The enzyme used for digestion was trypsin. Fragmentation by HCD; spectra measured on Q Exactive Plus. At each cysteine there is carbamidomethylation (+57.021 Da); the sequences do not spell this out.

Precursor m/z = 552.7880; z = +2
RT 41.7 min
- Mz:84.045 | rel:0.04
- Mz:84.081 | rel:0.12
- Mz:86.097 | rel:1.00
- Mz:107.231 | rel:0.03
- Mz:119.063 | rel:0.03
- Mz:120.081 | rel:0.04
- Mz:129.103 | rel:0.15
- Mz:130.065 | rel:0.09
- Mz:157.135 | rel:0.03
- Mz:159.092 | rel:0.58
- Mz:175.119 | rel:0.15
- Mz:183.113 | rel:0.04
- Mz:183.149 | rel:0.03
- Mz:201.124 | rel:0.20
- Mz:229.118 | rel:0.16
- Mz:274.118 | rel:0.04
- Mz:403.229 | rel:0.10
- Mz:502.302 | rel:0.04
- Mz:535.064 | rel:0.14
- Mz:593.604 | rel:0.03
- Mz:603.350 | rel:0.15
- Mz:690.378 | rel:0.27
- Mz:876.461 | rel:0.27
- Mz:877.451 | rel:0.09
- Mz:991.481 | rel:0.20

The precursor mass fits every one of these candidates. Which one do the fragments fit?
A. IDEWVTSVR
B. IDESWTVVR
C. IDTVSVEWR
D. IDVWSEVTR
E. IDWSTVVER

The answer is E, IDWSTVVER. Matched b and y ions per candidate: 4 for A, 4 for B, 4 for C, 4 for D and 8 for E.

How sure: 99%
Explained peaks: y1 at 175.119; y3 at 403.229; y4 at 502.302; y5 at 603.350; y6 at 690.378; y7 at 876.461; y8 at 991.481; b2 at 229.118; a2 at 201.124; internal-WS at 274.118; immonium E-18 at 84.045; immonium L/I at 86.097; immonium W at 159.092